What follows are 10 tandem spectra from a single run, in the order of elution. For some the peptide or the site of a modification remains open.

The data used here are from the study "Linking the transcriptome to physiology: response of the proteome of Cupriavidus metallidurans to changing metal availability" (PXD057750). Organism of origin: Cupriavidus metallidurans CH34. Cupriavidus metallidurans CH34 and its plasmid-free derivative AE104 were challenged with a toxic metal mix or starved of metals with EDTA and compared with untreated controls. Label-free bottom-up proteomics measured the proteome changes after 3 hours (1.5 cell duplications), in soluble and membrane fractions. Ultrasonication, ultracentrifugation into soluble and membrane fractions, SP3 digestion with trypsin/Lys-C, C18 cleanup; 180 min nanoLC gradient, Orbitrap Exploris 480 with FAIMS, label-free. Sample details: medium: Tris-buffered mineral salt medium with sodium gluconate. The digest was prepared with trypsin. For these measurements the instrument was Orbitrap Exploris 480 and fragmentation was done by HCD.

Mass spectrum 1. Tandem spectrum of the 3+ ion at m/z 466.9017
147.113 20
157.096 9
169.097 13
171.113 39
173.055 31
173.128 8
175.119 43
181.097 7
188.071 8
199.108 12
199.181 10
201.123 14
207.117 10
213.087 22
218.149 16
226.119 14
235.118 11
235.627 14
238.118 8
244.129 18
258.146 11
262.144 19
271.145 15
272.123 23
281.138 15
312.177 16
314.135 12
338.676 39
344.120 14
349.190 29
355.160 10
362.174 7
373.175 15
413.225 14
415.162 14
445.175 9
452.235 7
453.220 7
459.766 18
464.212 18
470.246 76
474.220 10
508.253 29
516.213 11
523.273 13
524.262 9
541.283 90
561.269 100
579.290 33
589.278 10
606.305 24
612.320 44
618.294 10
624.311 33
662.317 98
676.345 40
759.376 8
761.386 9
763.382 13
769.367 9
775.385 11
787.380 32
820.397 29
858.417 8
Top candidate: EWKPT(-h2o)YAAGTHR
Confidence: 75%
Could also be: E(-h2o)WKPTYAAGTHR [10%]
Positional isomers that this scan does not fully resolve.
Observed mass: 1397.683 Da
Assigned peaks (top candidate): y1 175.119, y3²⁺ 207.117, y4²⁺ 235.627, y5-H2O²⁺ 262.144, b4²⁺ 271.145, y2 312.177, y3 413.225, y4-H2O 452.235, y4-NH3 453.220, y4 470.246, b4-H2O 523.273, y5-NH3 524.262, b4 541.283, b5-H2O 606.305, y6 612.320, b5 624.311, b6-H2O 769.367, y7 775.385, b6 787.380, b7 858.417

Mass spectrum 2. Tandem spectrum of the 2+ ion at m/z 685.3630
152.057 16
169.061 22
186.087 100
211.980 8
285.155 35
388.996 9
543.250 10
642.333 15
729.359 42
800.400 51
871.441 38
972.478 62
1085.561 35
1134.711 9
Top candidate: GQVLTAASGQNPAR
Confidence: 99%
Elemental formula: C56H96N20O20 | Precursor mass error: +0.3 ppm | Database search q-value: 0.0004 | Observed mass: 1368.711 Da | Residues whose order the peaks leave open: G1-Q2, G9-R14
Assigned peaks: b2-NH3 169.061, b2 186.087, b3 285.155, y6 642.333, y7 729.359, y8 800.400, y9 871.441, y10 972.478, y11 1085.561

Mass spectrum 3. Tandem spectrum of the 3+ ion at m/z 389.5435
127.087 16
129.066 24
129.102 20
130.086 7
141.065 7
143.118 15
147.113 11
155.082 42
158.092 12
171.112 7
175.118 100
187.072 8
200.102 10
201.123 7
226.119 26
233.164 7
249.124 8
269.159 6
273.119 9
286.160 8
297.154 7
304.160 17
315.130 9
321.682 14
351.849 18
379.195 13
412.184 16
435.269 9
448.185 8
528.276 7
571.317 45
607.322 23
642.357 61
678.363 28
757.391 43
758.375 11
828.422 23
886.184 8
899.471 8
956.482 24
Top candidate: IPGAADAAT(-h2o)LER
Confidence: 85%
Elemental formula: C50H83N15O17 | Precursor mass error: -0.4 ppm | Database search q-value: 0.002 | Observed mass: 1165.609 Da | Residues whose order the peaks leave open: A8-L10
Assigned peaks: int. PG-CO 127.087, int. GA 129.066, int. PG 155.082, y1-NH3 158.092, y1 175.118, int. AD 187.072, int. GAA 200.102, int. PGA 226.119, y5²⁺ 286.160, int. PGAA 297.154, y2 304.160, int. GAAD 315.130, y6²⁺ 321.682, y11³⁺ 351.849, y7²⁺ 379.195, int. PGAAD 412.184, y5 571.317, y6 642.357, y7 757.391, y8 828.422, y9 899.471, y10 956.482

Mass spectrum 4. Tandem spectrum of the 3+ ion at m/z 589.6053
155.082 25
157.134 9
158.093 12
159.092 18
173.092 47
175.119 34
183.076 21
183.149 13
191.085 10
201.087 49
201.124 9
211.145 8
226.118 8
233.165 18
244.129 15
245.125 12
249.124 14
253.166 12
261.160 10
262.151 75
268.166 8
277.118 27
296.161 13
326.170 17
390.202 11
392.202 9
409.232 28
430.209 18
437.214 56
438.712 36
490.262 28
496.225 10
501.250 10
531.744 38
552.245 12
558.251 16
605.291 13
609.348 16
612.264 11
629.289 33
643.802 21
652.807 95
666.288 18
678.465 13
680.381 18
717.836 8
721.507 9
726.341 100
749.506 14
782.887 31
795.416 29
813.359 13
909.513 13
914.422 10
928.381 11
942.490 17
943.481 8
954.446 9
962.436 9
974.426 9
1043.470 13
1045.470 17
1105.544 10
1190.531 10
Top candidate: KDANEAPLDFNN(deam)FRD
Confidence: 98%
Elemental formula: C76H111N21O28 | Precursor mass error: +1.9 ppm | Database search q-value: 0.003 | Observed mass: 1765.794 Da | Residues whose order the peaks leave open: K1-D2, A3-E5, F13-D15
Assigned peaks: b2-H2O 226.118, b2 244.129, int. PLD 326.170, y3 437.214, y4 552.245, b5 558.251, b6-NH3 612.264, b6 629.289, y5 666.288, b7 726.341, y6 813.359, y7 928.381, b9 954.446

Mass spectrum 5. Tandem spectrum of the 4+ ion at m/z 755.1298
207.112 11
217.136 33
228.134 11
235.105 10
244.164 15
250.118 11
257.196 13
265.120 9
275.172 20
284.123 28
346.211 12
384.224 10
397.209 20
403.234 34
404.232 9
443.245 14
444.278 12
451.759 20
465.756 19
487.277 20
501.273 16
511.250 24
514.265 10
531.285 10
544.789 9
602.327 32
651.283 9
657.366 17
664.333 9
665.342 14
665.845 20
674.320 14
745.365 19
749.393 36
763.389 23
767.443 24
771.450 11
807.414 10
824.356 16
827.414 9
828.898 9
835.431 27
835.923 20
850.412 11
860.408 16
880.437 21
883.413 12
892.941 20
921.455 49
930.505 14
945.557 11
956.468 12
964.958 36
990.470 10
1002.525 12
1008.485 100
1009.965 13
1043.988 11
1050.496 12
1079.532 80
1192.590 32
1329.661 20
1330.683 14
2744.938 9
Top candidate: KKPGELNYASSGN(deam)GSPVHLAGAMFAQGAGAK with an M+1 precursor
Confidence: 90%
Elemental formula: C131H206N38O42S | Observed mass: 3016.490 Da (M+1 peak) | Residues whose order the peaks leave open: P3-N7, G14-S15, P16-V17, H18-L19, G21-A22, G29-K31
Assigned peaks: int. LN 228.134, b2 257.196, y3 275.172, int. PGE 284.123, y4 346.211, b7²⁺ 384.224, int. PGEL 397.209, y5 403.234, b8²⁺ 465.756, b9²⁺ 501.273, int. PGELN 511.250, y6-NH3 514.265, y6 531.285, b10²⁺ 544.789, y7 602.327, y14²⁺ 665.342, y14²⁺ iso1 665.845, b13²⁺ 674.320, y8 749.393, y16²⁺ 763.389, b7 767.443, y18²⁺ 835.431, y9 880.437, y19²⁺ 892.941, y20²⁺ 921.455, b8 930.505, y21-NH3²⁺ 956.468, y21²⁺ 964.958, y11 1008.485, y23²⁺ 1043.988, y12 1079.532, y14 1329.661

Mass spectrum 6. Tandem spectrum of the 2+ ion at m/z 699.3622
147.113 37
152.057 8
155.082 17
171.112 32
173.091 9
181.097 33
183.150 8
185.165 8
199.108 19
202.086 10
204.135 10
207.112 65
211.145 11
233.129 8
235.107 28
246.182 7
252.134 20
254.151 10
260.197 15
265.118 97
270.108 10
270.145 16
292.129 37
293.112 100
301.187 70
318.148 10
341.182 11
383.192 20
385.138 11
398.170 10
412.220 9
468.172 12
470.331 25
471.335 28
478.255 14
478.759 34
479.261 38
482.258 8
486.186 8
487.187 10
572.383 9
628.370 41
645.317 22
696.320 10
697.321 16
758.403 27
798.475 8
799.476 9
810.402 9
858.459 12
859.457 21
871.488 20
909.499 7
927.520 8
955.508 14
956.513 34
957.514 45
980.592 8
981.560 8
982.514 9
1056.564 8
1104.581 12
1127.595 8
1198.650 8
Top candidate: SFYQILTNEPGK with an M+1 precursor
Confidence: 99%
Elemental formula: C64H97N15O20 | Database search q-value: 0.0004 | Observed mass: 1396.710 Da (M+1 peak) | Residues whose order the peaks leave open: S1-F2, T7-E9
Assigned peaks: y1 147.113, y2 204.135, a2 207.112, b2 235.107, y3 301.187, b3 398.170, y4-H2O 412.220, y6 645.317, y7 758.403, y8 871.488, y9-NH3 982.514

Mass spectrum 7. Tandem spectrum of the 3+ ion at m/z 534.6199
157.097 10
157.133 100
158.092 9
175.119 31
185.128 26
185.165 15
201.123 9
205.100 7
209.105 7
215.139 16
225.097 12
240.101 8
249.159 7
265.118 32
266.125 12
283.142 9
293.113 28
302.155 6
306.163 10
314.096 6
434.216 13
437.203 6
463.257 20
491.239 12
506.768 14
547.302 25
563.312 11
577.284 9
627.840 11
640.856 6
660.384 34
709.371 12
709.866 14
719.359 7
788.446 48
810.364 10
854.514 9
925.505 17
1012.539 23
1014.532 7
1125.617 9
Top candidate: ALYELSHQILQMR
Confidence: 99%
Elemental formula: C71H116N20O20S | Precursor mass error: -1.0 ppm | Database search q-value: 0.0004 | Observed mass: 1600.838 Da | Residues whose order the peaks leave open: A1-L2
Assigned peaks: a2 157.133, y1-NH3 158.092, y1 175.119, b2 185.128, int. LS 201.123, int. SH 225.097, int. YE-CO 265.118, int. HQ 266.125, int. YE 293.113, y2 306.163, y3 434.216, y7²⁺ 463.257, y8²⁺ 506.768, y4 547.302, y9²⁺ 563.312, y10²⁺ 627.840, y5 660.384, y11²⁺ 709.371, y11²⁺ iso1 709.866, y6 788.446, y7 925.505, y8 1012.539, y9 1125.617

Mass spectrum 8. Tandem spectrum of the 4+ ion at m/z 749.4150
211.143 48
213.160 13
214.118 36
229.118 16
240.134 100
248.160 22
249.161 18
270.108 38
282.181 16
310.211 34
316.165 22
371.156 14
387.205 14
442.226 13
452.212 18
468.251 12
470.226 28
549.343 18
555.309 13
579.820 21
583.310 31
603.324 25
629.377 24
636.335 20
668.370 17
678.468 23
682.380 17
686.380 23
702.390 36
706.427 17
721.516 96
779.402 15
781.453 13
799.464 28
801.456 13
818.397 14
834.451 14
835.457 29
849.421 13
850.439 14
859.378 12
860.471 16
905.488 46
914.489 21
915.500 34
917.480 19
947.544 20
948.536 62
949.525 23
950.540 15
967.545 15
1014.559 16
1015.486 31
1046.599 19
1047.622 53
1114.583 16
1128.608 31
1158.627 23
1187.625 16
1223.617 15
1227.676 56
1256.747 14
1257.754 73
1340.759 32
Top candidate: LTANK(cam)TIPAFAPGDTVIVNVNVVEGNRK
Confidence: 25%
Could also be: (cam)-LTANKTIPAFAPGDTVIVNVNVVEGNRK [15%]
Positional isomers that this scan does not fully resolve.
Observed mass: 2993.631 Da
Assigned peaks (top candidate): int. PGD 270.108, int. IPA 282.181, int. PAF 316.165, int. PGDT 371.156, int. NVVE 442.226, int. PGDTV 470.226, int. PGDTVI 583.310, y5 603.324, b6-H2O 668.370, b6 686.380, y6 702.390, b7-H2O 781.453, b7 799.464, y7 801.456, y17²⁺ 905.488, y8 915.500, b9-NH3 950.540, b9 967.545, y9 1014.559, y10 1128.608, y11 1227.676, y12 1340.759

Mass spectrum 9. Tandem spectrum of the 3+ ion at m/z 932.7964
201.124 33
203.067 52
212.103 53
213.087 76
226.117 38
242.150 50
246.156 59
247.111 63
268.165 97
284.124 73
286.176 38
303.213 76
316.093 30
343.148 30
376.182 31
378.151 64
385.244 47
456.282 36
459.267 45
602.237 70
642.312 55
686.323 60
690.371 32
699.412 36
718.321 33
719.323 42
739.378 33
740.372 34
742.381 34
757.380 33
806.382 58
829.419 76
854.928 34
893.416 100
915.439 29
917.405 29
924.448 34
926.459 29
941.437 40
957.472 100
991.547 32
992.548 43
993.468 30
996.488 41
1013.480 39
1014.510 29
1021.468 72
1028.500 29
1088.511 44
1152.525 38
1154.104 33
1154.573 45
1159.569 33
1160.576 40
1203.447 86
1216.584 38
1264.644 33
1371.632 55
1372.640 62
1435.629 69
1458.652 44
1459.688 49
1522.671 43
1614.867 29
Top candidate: ATLVALQTFGSALSPDAMQSAM(ox)ENVAR with an M+1 precursor
Confidence: 90%
Elemental formula: C118H195N33O41S2 | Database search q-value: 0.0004 | Observed mass: 2795.367 Da (M+1 peak) | Residues whose order the peaks leave open: A1-L3, L6-L13, P15-M18, A21-E23, N24-V25, A26-R27
Assigned peaks: y2 246.156, b3-H2O 268.165, int. PDA 284.124, b3 286.176, b4 385.244, b5 456.282, y4 459.267, y13-CH4SO²⁺ 686.323, y13²⁺ 718.321, y7-CH4SO 742.381, y7 806.382, y8-CH4SO 829.419, y8 893.416, y18-NH3²⁺ 917.405, precursor-H2O³⁺ 926.459, y9-CH4SO 957.472, y9 1021.468, y10-CH4SO 1088.511, y13-CH4SO 1371.632, y13-CH4SO iso1 1372.640, y13 1435.629, y14 1522.671

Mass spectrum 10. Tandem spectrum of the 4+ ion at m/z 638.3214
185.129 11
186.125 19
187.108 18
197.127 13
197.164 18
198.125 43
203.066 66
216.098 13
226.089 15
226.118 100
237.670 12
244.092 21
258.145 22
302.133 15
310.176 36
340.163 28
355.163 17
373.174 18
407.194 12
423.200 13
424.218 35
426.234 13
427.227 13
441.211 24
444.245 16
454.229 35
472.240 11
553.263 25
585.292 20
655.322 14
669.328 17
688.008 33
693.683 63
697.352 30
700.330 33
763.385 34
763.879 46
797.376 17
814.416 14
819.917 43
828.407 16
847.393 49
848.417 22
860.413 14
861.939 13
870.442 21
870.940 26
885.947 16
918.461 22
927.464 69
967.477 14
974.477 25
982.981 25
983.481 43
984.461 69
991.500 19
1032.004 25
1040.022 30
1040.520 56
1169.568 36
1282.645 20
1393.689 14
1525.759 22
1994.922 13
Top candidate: GLSDVPQNTLDQIK(cam)HFFENYK
Confidence: 90%
Elemental formula: C115H172N30O36 | Precursor mass error: +0.6 ppm | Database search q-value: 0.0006 | Observed mass: 2549.256 Da | Residues whose order the peaks leave open: G1-S3, D11-Q12, Y20-K21
Assigned peaks: int. VP 197.127, int. PQ-CO 198.125, int. SD 203.066, int. NT 216.098, int. PQ 226.118, int. DQ 244.092, b3 258.145, int. SDV 302.133, y2 310.176, int. PQN 340.163, b4-H2O 355.163, b4 373.174, y3-NH3 407.194, y3 424.218, int. PQNT 441.211, a5 444.245, b5-H2O 454.229, b5 472.240, y4 553.263, y8²⁺ 585.292, y16³⁺ 693.683, b7 697.352, y5 700.330, y11²⁺ 763.385, y12²⁺ 819.917, y6 847.393, y13-NH3²⁺ 861.939, y13²⁺ 870.442, y13²⁺ iso1 870.940, y14-H2O²⁺ 918.461, y14²⁺ 927.464, y15-NH3²⁺ 982.981, y15-NH3²⁺ iso1 983.481, y7 984.461, y15²⁺ 991.500, y16²⁺ 1040.022, y16²⁺ iso1 1040.520, y8 1169.568, y9 1282.645, y10-NH3 1393.689, y11 1525.759